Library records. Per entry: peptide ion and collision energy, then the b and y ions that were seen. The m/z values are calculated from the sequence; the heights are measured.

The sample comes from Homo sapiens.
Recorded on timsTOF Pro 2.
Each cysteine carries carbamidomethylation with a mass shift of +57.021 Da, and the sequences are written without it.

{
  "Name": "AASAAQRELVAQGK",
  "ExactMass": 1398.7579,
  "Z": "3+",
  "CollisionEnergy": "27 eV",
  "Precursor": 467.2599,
  "ms2": [[1170.659, 7, "y11"], [1099.622, 3, "y10"], [997.543, 10, "b10"], [900.526, 14, "y8"], [785.390, 10, "b8"], [664.868, 36, "y13(2+)"], [656.347, 20, "b7"], [629.349, 100, "y12(2+)"], [615.382, 14, "y6"], [585.833, 40, "y11(2+)"], [550.315, 13, "y10(2+)"], [514.796, 21, "y9(2+)"], [502.298, 10, "y5"], [403.230, 14, "y4"], [332.193, 18, "y3"], [230.114, 10, "b3"], [204.134, 19, "y2"]]
}

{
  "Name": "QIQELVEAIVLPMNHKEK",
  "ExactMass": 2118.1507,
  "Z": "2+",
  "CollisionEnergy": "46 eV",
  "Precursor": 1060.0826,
  "ms2": [[1507.830, 60, "y13"], [1408.762, 39, "y12"], [1279.719, 30, "y11"], [1236.720, 25, "b11"], [1208.682, 44, "y10"], [1123.636, 29, "b10"], [1095.598, 60, "y9"], [1024.567, 73, "b9"], [996.530, 30, "y8"], [911.483, 100, "b8"], [883.445, 41, "y7"], [840.446, 58, "b7"], [711.404, 58, "b6"], [655.352, 82, "y5"], [612.335, 56, "b5"], [541.309, 43, "y4"], [499.251, 66, "b4"]]
}

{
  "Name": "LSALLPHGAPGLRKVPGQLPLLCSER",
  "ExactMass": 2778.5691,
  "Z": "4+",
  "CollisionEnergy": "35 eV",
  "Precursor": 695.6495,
  "ms2": [[1172.609, 41, "y10"], [987.529, 52, "y8"], [953.573, 38, "b19(2+)"], [897.031, 43, "b18(2+)"], [883.509, 55, "y15(2+)"], [874.445, 100, "y7"], [732.440, 37, "b7"], [494.268, 42, "y8(2+)"], [437.726, 57, "y7(2+)"]]
}

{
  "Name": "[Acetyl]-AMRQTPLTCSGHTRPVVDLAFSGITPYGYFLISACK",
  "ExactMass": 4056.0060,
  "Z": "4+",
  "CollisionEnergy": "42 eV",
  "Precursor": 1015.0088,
  "ms2": [[1419.698, 27, "y12"], [1370.189, 50, "b25(2+)"], [1319.665, 61, "b24(2+)"], [1318.650, 72, "y11"], [1263.123, 75, "b23(2+)"], [1234.612, 48, "b22(2+)"], [1221.597, 65, "y10"], [1191.096, 56, "b21(2+)"], [1117.562, 38, "b20(2+)"], [1082.043, 32, "b19(2+)"], [1058.534, 100, "y9"], [967.988, 74, "b17(2+)"], [838.921, 80, "y15(2+)"], [742.343, 19, "b13(2+)"], [710.352, 95, "y12(2+)"], [691.381, 50, "y6"], [659.829, 69, "y11(2+)"], [465.213, 58, "y4"], [307.143, 30, "y2"]]
}

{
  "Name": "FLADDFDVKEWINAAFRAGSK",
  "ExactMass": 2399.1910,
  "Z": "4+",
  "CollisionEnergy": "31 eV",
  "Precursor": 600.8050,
  "ms2": [[1349.696, 15, "y12"], [1220.653, 16, "y11"], [1180.552, 11, "b10"], [1035.008, 23, "y18(2+)"], [1034.574, 27, "y10"], [977.495, 20, "y17(2+)"], [921.490, 31, "y9"], [919.981, 29, "y16(2+)"], [846.447, 17, "y15(2+)"], [824.346, 6, "b7"], [807.447, 14, "y8"], [739.399, 100, "y13(2+)"], [736.410, 15, "y7"], [709.319, 15, "b6"], [675.352, 26, "y12(2+)"], [665.373, 32, "y6"], [610.830, 19, "y11(2+)"], [590.780, 24, "b10(2+)"], [518.305, 14, "y5"], [517.791, 28, "y10(2+)"], [461.249, 18, "y9(2+)"], [404.227, 17, "y8(2+)"], [368.709, 28, "y7(2+)"], [362.203, 18, "y4"], [261.160, 14, "b2"], [234.145, 25, "y2"]]
}

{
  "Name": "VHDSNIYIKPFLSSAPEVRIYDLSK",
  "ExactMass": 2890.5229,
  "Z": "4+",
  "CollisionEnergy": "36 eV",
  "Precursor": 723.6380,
  "ms2": [[1377.737, 24, "y12"], [1290.705, 8, "y11"], [1270.692, 22, "y22(2+)"], [1219.668, 29, "y10"], [1170.154, 24, "y20(2+)"], [1167.616, 28, "b10"], [1122.615, 27, "y9"], [942.468, 36, "b8"], [911.491, 100, "y16(2+)"], [862.965, 39, "y15(2+)"], [829.384, 48, "b7"], [789.430, 61, "y14(2+)"], [732.888, 51, "y13(2+)"], [714.388, 8, "b12(2+)"], [689.372, 42, "y12(2+)"], [666.321, 32, "b6"], [584.311, 49, "b10(2+)"], [553.237, 31, "b5"], [462.256, 4, "y4"]]
}

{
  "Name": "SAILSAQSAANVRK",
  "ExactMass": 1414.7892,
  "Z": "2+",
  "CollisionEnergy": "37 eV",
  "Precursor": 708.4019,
  "ms2": [[1144.643, 28, "y11"], [1031.559, 89, "y10"], [944.527, 58, "y9"], [873.490, 24, "y8"], [758.404, 47, "b8"], [745.432, 100, "y7"], [658.399, 46, "y6"], [587.362, 54, "y5"]]
}

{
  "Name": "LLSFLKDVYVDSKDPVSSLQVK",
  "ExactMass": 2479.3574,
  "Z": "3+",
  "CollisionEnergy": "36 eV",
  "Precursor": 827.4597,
  "ms2": [[1380.741, 34, "b12"], [1302.690, 39, "y12"], [1293.709, 13, "b11"], [1178.682, 46, "b10"], [1127.602, 67, "y20(2+)"], [1100.631, 57, "y10"], [1079.614, 43, "b9"], [1010.552, 85, "y18(2+)"], [997.528, 85, "b18(2+)"], [972.536, 90, "y9"], [916.550, 30, "b8"], [910.496, 85, "b16(2+)"], [889.962, 31, "y16(2+)"], [857.509, 85, "y8"], [817.482, 48, "b7"], [812.435, 66, "b14(2+)"], [782.914, 38, "y14(2+)"], [760.456, 68, "y7"], [754.922, 78, "b13(2+)"], [661.388, 52, "y6"], [651.849, 100, "y12(2+)"], [594.335, 90, "y11(2+)"], [574.360, 96, "b5"], [574.356, 83, "y5"], [540.310, 34, "b9(2+)"], [487.324, 88, "y4"], [374.240, 40, "y3"]]
}

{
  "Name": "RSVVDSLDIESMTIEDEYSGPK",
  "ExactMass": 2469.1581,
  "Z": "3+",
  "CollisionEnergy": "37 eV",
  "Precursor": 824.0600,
  "ms2": [[1356.599, 13, "y12"], [1269.567, 46, "y11"], [1201.606, 66, "b11"], [1138.526, 32, "y10"], [1114.574, 64, "b10"], [1037.479, 81, "y9"], [985.531, 45, "b9"], [924.395, 70, "y8"], [872.447, 32, "b8"], [795.352, 58, "y7"], [757.420, 43, "b7"], [717.351, 50, "b13(2+)"], [680.325, 81, "y6"], [644.336, 40, "b6"], [601.307, 100, "b11(2+)"], [569.767, 56, "y10(2+)"], [557.791, 70, "b10(2+)"], [519.243, 61, "y9(2+)"], [493.269, 97, "b9(2+)"], [436.727, 68, "b8(2+)"], [388.219, 62, "y4"]]
}

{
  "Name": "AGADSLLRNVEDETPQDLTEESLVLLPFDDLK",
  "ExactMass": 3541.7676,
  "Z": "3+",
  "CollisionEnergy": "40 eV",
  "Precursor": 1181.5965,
  "ms2": [[1517.810, 21, "y13"], [1471.702, 25, "b14"], [1405.209, 30, "b26(2+)"], [1348.667, 32, "b25(2+)"], [1292.125, 16, "b24(2+)"], [1259.725, 37, "y11"], [1242.590, 40, "b23(2+)"], [1172.693, 9, "y10"], [1142.532, 35, "b21(2+)"], [1059.609, 24, "y9"], [1036.544, 46, "y18(2+)"], [960.540, 14, "y8"], [923.988, 36, "y16(2+)"], [847.456, 34, "y7"], [736.355, 9, "b14(2+)"], [734.372, 100, "y6"], [637.319, 30, "y5"], [490.251, 25, "y4"]]
}

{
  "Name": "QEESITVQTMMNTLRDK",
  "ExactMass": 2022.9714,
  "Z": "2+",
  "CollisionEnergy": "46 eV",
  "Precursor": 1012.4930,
  "ms2": [[1437.719, 13, "y12"], [1237.603, 97, "y10"], [1008.497, 75, "y8"], [877.456, 88, "y7"], [787.383, 84, "b7"], [746.416, 74, "y6"], [587.267, 100, "b5"], [531.325, 68, "y4"], [474.183, 42, "b4"], [418.241, 92, "y3"]]
}

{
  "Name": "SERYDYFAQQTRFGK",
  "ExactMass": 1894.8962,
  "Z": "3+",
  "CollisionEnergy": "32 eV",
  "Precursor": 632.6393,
  "ms2": [[1160.501, 32, "b9"], [1082.574, 30, "y9"], [1032.442, 41, "b8"], [961.405, 40, "b7"], [935.506, 34, "y8"], [875.403, 53, "b14(2+)"], [864.469, 48, "y7"], [840.418, 74, "y13(2+)"], [814.337, 64, "b6"], [773.358, 60, "b12(2+)"], [762.367, 60, "y12(2+)"], [736.410, 29, "y6"], [651.273, 20, "b5"], [644.783, 45, "b10(2+)"], [623.322, 42, "y10(2+)"], [608.352, 54, "y5"], [580.754, 35, "b9(2+)"], [541.791, 100, "y9(2+)"], [507.304, 82, "y4"], [481.206, 94, "b7(2+)"], [468.257, 99, "y8(2+)"], [432.738, 64, "y7(2+)"], [407.672, 74, "b6(2+)"], [373.183, 42, "b3"], [368.709, 15, "y6(2+)"]]
}

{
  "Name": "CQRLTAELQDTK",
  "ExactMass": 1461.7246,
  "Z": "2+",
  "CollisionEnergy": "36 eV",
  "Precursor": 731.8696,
  "ms2": [[1215.579, 27, "b10"], [1100.552, 52, "b9"], [972.493, 53, "b8"], [905.457, 17, "y8"], [859.409, 41, "b7"], [733.373, 74, "y6"], [491.246, 36, "y4"], [363.187, 76, "y3"], [248.160, 100, "y2"]]
}

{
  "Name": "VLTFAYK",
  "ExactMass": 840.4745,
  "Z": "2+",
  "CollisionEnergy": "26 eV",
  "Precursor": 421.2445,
  "ms2": [[742.413, 18, "y6"], [695.376, 14, "b6"], [629.329, 100, "y5"], [528.282, 10, "y4"], [381.213, 9, "y3"], [314.207, 28, "b3"], [310.176, 19, "y2"]]
}